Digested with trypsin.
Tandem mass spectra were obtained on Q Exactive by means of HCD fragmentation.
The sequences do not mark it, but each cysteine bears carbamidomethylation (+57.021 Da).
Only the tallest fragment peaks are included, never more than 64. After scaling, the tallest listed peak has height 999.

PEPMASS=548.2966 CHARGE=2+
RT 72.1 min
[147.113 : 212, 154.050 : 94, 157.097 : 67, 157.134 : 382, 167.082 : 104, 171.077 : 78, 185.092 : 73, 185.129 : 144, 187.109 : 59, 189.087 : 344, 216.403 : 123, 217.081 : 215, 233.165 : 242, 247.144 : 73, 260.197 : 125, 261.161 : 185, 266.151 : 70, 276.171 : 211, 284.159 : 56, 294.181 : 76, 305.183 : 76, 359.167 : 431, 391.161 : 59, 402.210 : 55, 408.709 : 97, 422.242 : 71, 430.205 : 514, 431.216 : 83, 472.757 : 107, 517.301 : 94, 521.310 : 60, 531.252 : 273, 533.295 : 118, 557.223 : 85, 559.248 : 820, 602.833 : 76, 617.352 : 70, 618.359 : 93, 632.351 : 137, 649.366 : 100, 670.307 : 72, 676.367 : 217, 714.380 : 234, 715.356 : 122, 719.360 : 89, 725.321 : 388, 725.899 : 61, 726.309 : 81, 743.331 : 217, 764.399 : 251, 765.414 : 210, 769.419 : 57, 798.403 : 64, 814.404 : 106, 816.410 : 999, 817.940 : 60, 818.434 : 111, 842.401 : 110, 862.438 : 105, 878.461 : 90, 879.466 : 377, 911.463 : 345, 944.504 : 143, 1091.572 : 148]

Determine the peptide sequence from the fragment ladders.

The neutral mass of the precursor (m/z 548.2966, 2+) is 1094.579 Da.

y-ion ladder, read starting at the C-terminus, from H2O plus a proton (19.018):
y1 147.113: +128.095 = K
y2 294.181: +147.068 = F
y3 422.242: +128.061 = Q
y4 521.310: +99.068 = V
y5 649.366: +128.056 = Q
y6 764.399: +115.033 = D
y7 911.463: +147.064 = F
Last y ion to MH+: 184.12 = possibly A + L/I (order not shown)

That gives [184.12 Da]FDQVQFK; these steps do not settle the rest.

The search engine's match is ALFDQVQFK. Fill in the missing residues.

AL accounts for the 184.12 gap (calc. 184.121).
The whole peptide comes to 1094.576 Da, against 1094.579 measured.

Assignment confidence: 99%
Matched peaks: 147.113 y(1), 294.181 y(2), 422.242 y(3), 521.310 y(4), 261.161 y(4)^2, 649.366 y(5), 764.399 y(6), 911.463 y(7), 185.129 b(2), 276.171 y(2)-H2O, 632.351 y(5)-NH3, 157.134 a(2)